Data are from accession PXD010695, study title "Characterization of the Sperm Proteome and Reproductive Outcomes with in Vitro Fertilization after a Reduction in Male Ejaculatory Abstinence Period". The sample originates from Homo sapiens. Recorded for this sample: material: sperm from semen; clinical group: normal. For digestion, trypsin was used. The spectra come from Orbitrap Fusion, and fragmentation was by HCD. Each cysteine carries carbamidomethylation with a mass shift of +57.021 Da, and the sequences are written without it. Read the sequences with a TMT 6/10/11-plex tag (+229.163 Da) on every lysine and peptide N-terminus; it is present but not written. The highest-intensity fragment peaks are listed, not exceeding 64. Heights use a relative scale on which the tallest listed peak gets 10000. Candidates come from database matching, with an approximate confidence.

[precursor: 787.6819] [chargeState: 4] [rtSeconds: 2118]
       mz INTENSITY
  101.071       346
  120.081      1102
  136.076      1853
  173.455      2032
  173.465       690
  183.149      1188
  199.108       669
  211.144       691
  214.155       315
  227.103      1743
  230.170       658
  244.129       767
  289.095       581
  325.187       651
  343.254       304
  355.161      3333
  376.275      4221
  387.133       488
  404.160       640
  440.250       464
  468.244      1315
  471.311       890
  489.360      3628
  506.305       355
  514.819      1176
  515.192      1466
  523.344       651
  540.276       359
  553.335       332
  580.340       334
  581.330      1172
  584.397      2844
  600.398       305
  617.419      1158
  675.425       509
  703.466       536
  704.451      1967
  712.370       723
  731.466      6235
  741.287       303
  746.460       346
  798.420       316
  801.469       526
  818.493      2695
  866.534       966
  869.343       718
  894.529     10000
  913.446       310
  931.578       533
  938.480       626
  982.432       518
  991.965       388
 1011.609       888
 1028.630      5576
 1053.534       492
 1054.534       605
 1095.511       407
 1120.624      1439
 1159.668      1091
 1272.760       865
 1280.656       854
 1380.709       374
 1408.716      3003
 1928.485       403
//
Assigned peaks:
- 376.275: y1
- 489.360: y2
- 617.419: y3
- 704.451: y4
- 818.493: y5
- 931.578: y6
- 1028.630: y7
- 514.819: y7(2+)
- 1159.668: y8
- 580.340: y8(2+)
- 1272.760: y9
- 343.254: b1
- 471.311: b2
- 584.397: b3
- 731.466: b4
- 894.529: b5
- 1120.624: b7
- 1280.656: b8
- 1408.716: b9
- 600.398: y3-17
- 801.469: y5-17
- 1011.609: y7-17
- 506.305: y7-17(2+)
- 703.466: a4
- 866.534: a5
- 183.149: internal PI-28
- 199.108: internal PE-28
- 211.144: internal PI
- 227.103: internal PE
- 289.095: internal CQ
- 325.187: internal PIN
- 355.161: internal QPE
- 387.133: internal PEC
- 468.244: internal PEQI
- 515.192: internal PECQ
- 540.276: internal PINSQ
- 581.330: internal PEQIL
- 712.370: internal PEQILM
- 741.287: internal PECQPE
- 101.071: immonium Q
- 120.081: immonium F
- 136.076: immonium Y
- 230.170: intact tag
Peptide: LQLFYPECQPEQILMPINSQLK
Posterior probability: 99%
PTMs: only the fixed ones | Formula: C138[13C]8H233N31[15N]2O39S2 | Error: +2.3 ppm | Bond coverage: 17 of 21 | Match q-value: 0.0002 | Species: Homo sapiens | Neutral mass: 3146.698 Da